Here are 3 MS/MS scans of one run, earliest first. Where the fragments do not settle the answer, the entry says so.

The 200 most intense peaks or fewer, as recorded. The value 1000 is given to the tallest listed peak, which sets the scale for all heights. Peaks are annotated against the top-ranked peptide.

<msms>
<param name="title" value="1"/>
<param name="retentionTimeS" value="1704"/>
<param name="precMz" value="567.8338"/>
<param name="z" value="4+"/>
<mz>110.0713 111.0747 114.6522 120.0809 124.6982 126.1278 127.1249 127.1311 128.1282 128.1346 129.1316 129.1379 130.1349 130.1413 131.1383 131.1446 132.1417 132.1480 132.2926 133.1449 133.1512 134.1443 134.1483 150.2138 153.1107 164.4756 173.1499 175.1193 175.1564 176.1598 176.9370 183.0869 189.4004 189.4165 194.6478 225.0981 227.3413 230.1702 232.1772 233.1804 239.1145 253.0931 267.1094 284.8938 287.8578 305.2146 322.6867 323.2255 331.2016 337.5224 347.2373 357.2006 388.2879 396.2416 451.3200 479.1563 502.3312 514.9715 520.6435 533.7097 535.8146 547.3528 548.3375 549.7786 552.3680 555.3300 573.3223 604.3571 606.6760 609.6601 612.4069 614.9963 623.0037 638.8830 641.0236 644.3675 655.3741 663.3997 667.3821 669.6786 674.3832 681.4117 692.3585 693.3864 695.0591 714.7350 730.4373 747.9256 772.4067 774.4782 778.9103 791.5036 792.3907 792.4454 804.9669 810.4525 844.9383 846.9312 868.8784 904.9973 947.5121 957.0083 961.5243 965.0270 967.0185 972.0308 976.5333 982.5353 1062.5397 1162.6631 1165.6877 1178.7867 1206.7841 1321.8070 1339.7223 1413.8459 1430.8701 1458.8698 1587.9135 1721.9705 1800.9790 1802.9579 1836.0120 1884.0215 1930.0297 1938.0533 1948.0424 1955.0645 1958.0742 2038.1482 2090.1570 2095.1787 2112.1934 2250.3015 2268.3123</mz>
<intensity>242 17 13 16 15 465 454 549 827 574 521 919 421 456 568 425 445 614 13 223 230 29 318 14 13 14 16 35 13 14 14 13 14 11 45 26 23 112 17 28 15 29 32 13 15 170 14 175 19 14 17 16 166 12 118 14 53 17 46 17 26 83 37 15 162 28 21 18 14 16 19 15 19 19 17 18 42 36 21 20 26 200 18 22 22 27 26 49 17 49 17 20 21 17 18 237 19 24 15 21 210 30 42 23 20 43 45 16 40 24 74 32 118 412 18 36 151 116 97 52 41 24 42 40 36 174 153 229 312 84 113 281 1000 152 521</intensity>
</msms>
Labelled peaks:
y(1): 451.3200
y(2): 552.3680
y(3): 681.4117
y(4): 810.4525
y(5): 947.5121
y(6): 1062.5397
y(7)++: 747.9256
y(9): 1721.9705
y(10): 1836.0120
b(2): 547.3528
b(3)++: 331.2016
b(4): 774.4782
b(5): 1206.7841
b(6): 1321.8070
b(7): 1458.8698
b(8): 1587.9135
b(10)+++: 606.6760
y(3)-H2O: 663.3997
y(4)-H2O: 792.4454
b(3)-NH3: 644.3675
b(3)-NH3++: 322.6867
b(10)-NH3: 1800.9790
a(5): 1178.7867
a(7): 1430.8701
prec: 2268.3123
immonium H: 110.0713
tag ion: 305.2146
reporter: 126.1278
reporter: 127.1249
reporter: 127.1311
reporter: 128.1282
reporter: 128.1346
reporter: 129.1316
reporter: 129.1379
reporter: 130.1349
reporter: 130.1413
reporter: 131.1383
reporter: 131.1446
reporter: 132.1417
reporter: 132.1480
reporter: 133.1449
reporter: 133.1512
reporter: 134.1443
reporter: 134.1483
immonium H isotope: 111.0747
Best match: (+304.21)-KNNLK(+304.21)DHEETK(+304.21) - 0.98
Modifications: a TMTpro tag on the N-terminus, a TMTpro tag on K5 and a TMTpro tag on K11
Intensity explained: 70%
Source protein: Sodium-dependent phosphate transporter 1 (Slc20a1, Q9JJP0)
Residues the ladder does not order: none

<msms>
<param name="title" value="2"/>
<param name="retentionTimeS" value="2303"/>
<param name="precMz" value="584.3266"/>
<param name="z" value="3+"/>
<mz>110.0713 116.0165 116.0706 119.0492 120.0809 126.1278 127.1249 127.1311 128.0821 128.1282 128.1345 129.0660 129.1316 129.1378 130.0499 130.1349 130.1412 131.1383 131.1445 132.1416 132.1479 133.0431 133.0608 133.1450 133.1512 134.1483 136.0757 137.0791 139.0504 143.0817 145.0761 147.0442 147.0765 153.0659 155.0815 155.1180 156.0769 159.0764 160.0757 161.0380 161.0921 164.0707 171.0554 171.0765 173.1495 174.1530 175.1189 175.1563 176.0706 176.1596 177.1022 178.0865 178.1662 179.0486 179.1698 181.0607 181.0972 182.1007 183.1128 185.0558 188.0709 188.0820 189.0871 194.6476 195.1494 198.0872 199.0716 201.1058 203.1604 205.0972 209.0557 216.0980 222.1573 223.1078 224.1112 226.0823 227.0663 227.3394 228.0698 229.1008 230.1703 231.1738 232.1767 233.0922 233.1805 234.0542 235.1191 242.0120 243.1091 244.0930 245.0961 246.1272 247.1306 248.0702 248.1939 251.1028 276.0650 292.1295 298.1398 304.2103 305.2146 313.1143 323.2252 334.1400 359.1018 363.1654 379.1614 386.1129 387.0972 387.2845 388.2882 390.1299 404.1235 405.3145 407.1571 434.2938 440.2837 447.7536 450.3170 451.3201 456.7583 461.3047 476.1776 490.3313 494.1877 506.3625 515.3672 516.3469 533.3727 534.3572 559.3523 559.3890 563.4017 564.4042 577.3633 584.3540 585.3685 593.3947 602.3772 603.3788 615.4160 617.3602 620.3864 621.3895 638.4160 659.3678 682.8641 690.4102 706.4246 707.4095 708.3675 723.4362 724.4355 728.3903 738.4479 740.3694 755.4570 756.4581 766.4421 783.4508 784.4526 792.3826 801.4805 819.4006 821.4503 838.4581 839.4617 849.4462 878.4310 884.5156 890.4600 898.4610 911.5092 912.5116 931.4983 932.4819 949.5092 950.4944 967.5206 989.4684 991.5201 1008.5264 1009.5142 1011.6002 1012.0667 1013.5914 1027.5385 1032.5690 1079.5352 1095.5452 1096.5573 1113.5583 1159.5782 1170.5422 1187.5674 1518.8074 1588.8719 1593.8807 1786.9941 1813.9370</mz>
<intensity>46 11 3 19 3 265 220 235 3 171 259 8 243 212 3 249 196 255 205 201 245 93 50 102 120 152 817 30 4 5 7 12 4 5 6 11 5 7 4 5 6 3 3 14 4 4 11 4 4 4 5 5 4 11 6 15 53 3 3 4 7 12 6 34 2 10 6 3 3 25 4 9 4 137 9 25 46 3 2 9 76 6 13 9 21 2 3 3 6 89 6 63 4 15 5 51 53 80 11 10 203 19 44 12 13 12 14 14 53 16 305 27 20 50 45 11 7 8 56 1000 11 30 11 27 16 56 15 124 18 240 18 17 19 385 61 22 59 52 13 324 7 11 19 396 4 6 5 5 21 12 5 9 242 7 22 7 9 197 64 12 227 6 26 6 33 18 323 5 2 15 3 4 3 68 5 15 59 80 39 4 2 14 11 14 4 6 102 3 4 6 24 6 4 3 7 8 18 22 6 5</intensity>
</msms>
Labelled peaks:
y(1): 451.3201
y(2): 564.4042
y(3): 724.4355
y(4): 839.4617
y(5): 967.5206
b(2): 534.3572
b(3): 621.3895
b(4): 784.4526
b(5): 912.5116
b(5)++: 456.7583
b(6): 1027.5385
b(7): 1187.5674
y(1)-NH3: 434.2938
y(3)-H2O: 706.4246
y(3)-NH3: 707.4095
y(4)-H2O: 821.4503
y(5)-H2O: 949.5092
y(5)-NH3: 950.4944
y(6)-NH3: 1113.5583
b(2)-H2O: 516.3469
b(3)-H2O: 603.3788
b(4)-H2O: 766.4421
b(5)-H2O++: 447.7536
b(7)-NH3: 1170.5422
a(1): 405.3145
a(2): 506.3625
a(3): 593.3947
a(4): 756.4581
a(5): 884.5156
a(7): 1159.5782
internal-TS-CO: 161.0921
internal-TS-H2O: 171.0765
internal-TS: 189.0871
internal-QD-CO: 216.0980
internal-SY-CO: 223.1078
internal-SY-H2O: 233.0922
internal-QD: 244.0930
internal-DC(+57.02)-CO: 248.0702
internal-SY: 251.1028
internal-DC(+57.02): 276.0650
internal-YQ: 292.1295
internal-SYQ: 379.1614
internal-QDC(+57.02): 404.1235
internal-YQD: 407.1571
internal-SYQD: 494.1877
immonium C(cam): 133.0431
immonium Y: 136.0757
tag ion: 305.2146
reporter: 126.1278
reporter: 127.1249
reporter: 127.1311
reporter: 128.1282
reporter: 128.1345
reporter: 129.1316
reporter: 129.1378
reporter: 130.1349
reporter: 130.1412
reporter: 131.1383
reporter: 131.1445
reporter: 132.1416
reporter: 132.1479
reporter: 133.1450
reporter: 133.1512
reporter: 134.1483
immonium Y isotope: 137.0791
internal-SY-CO isotope: 224.1112
internal-QD isotope: 245.0961
Best match: K(+304.21)TSYQDC(+57.02)IK(+304.21) - 0.75; else (+304.21)-KTSYQDC(+57.02)IK(+304.21) - 0.25
The fragments leave the site open.

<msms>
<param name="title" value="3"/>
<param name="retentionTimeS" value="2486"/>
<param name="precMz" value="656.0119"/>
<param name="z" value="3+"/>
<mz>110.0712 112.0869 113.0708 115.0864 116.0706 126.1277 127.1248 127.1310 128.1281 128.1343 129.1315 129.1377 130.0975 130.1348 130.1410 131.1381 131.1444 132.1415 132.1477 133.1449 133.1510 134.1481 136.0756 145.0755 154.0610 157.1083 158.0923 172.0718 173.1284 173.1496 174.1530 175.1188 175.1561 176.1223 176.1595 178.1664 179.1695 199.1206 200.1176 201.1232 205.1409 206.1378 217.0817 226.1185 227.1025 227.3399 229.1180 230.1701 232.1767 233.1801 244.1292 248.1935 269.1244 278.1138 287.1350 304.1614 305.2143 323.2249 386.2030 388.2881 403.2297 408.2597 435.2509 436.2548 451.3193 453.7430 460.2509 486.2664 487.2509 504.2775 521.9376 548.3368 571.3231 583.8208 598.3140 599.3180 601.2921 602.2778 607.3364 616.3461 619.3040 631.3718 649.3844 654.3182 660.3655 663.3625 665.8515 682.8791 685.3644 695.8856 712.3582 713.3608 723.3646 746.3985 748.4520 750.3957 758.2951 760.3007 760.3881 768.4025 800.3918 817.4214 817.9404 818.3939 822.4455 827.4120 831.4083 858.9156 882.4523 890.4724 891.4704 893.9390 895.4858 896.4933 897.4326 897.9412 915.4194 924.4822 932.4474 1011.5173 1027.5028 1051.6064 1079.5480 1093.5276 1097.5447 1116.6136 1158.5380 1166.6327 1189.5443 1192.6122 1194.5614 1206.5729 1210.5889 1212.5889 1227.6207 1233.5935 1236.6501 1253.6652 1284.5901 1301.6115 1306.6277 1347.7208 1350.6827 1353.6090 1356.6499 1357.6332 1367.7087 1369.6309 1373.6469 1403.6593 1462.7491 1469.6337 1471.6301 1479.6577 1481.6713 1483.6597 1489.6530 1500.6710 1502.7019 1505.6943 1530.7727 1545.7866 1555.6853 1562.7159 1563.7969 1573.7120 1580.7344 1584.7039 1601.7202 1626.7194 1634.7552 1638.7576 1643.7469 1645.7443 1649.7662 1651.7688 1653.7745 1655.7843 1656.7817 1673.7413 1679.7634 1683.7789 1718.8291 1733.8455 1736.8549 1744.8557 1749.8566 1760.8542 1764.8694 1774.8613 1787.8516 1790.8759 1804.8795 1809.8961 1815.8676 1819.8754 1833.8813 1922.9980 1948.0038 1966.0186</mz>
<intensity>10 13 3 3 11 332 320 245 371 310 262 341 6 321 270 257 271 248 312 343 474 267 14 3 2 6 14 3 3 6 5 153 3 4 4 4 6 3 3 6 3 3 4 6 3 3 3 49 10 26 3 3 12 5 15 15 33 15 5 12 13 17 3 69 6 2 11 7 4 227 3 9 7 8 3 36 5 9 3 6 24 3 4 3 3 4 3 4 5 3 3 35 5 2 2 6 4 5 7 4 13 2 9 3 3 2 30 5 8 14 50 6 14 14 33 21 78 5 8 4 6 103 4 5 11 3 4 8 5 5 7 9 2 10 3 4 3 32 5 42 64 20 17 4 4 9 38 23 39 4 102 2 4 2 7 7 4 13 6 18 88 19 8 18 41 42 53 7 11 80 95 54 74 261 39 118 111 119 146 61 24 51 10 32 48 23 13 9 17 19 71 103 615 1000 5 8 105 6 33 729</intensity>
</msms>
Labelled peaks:
y(1): 175.1188
y(2): 304.1614
y(3): 403.2297
y(4): 504.2775
y(5): 619.3040
y(6): 1051.6064
y(7): 1166.6327
y(7)++: 583.8208
y(8): 1253.6652
y(9): 1367.7087
y(10): 1530.7727
b(1): 436.2548
b(2): 599.3180
b(3): 713.3608
b(4): 800.3918
b(5): 915.4194
b(6): 1347.7208
b(7): 1462.7491
b(8): 1563.7969
y(1)-H2O: 157.1083
y(1)-NH3: 158.0923
y(2)-NH3: 287.1350
y(3)-NH3: 386.2030
y(4)-H2O: 486.2664
y(4)-NH3: 487.2509
y(4)-NH3++: 244.1292
y(5)-H2O: 601.2921
y(5)-NH3: 602.2778
y(9)-NH3: 1350.6827
b(6)-NH3++: 665.8515
b(7)-NH3++: 723.3646
b(8)-H2O: 1545.7866
a(1): 408.2597
a(2): 571.3231
a(3): 685.3644
prec: 1966.0186
internal-K(+304.21)DT-H2O: 631.3718
internal-K(+304.21)DT: 649.3844
internal-DK(+304.21)D: 663.3625
internal-K(+304.21)DTV: 748.4520
internal-SDK(+304.21)D: 750.3957
immonium R-NH3: 112.0869
immonium Y: 136.0756
tag ion: 305.2143
reporter: 126.1277
reporter: 127.1248
reporter: 127.1310
reporter: 128.1281
reporter: 128.1343
reporter: 129.1315
reporter: 129.1377
reporter: 130.1348
reporter: 130.1410
reporter: 131.1381
reporter: 131.1444
reporter: 132.1415
reporter: 132.1477
reporter: 133.1449
reporter: 133.1510
reporter: 134.1481
y(1) isotope: 176.1223
Best match: (+304.21)-MYNSDK(+304.21)DTVER - 0.99
Modifications: a TMTpro tag on the N-terminus and a TMTpro tag on K6
Intensity explained: 61%
Source protein: Kinesin-like protein KIF1A (Kif1a, F1M4A4)
Residues the ladder does not order: none

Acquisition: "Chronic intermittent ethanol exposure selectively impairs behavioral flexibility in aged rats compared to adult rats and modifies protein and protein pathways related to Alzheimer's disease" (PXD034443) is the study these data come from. Sample species: Rattus norvegicus. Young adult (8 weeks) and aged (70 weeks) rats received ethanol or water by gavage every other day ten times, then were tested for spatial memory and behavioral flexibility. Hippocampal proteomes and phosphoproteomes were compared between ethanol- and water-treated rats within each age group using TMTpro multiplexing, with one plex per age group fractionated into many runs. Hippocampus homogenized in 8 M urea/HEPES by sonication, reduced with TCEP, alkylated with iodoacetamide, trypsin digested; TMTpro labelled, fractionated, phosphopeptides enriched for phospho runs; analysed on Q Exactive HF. Experimental condition: material: hippocampus; time: young adult (8 weeks old at start); tmt mix: ethanol gavage and water gavage rats; fraction: 1. Protease used: trypsin. The instrument used was Q Exactive HF.